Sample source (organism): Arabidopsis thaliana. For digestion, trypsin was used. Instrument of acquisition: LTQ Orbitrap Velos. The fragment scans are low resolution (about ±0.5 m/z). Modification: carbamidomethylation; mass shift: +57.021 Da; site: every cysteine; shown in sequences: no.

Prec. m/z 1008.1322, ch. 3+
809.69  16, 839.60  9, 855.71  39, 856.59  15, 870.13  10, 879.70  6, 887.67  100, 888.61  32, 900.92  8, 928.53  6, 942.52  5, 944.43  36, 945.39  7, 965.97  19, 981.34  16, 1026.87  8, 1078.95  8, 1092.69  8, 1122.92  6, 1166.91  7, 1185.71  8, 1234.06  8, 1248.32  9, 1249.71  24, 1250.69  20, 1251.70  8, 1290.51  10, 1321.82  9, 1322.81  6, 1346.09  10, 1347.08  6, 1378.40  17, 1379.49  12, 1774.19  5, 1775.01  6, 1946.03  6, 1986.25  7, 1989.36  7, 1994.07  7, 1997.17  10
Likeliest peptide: (+42.01)-IKIMYSNDELPPEQDDTSFYSGM(+15.99)KR (35%)
Neutral mass: 3021.375 Da
Assignments: 1092.69: y9, 887.67: y15++, 944.43: y16++, 1122.92: y19++, 1166.91: y20++, 1248.32: y21++, 1249.71: b10, 965.97: b16++, 1250.69: b10 iso1